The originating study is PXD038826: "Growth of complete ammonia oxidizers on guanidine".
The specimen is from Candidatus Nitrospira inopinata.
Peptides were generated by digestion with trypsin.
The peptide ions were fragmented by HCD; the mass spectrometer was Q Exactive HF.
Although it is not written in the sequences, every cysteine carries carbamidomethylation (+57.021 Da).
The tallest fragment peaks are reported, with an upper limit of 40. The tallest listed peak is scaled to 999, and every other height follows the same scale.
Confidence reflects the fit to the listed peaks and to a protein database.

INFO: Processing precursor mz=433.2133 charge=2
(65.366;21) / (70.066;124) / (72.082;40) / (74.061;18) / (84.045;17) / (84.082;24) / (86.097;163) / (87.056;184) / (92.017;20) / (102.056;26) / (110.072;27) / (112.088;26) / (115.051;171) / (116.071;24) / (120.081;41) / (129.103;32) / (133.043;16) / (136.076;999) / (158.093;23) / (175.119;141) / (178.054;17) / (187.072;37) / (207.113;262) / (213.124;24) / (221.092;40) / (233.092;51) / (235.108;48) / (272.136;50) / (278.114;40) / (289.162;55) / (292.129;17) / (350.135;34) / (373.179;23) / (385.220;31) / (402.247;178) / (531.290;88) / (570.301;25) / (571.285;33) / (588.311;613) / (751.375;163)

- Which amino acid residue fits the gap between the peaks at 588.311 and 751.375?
  Gap: 163.064 | Match: tyrosine (Y) | Residue mass: 163.063

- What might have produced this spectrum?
    (+43.01)-AYGELNR (confidence 85%)

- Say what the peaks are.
  y1 175.119
y2 289.162
y3 402.247
y4 531.290
y5 588.311
y6 751.375
b1 115.051
b2 278.114
y1-NH3 158.093
y2-NH3 272.136
y3-NH3 385.220
y5-H2O 570.301
y5-NH3 571.285
a1 87.056
int GE 187.072
int YG 221.092
int YGE 350.135
imm E-H2O 84.045
imm L/I 86.097
imm E 102.056
imm R-NH3 112.088
imm Y 136.076

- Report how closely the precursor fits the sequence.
  The computed m/z is 433.2118; the error is therefore +3.5 ppm.

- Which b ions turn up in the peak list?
  b1 and b2.

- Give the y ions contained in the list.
  y1, y2, y3, y4, y5 and y6.

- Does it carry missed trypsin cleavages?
  No missed sites.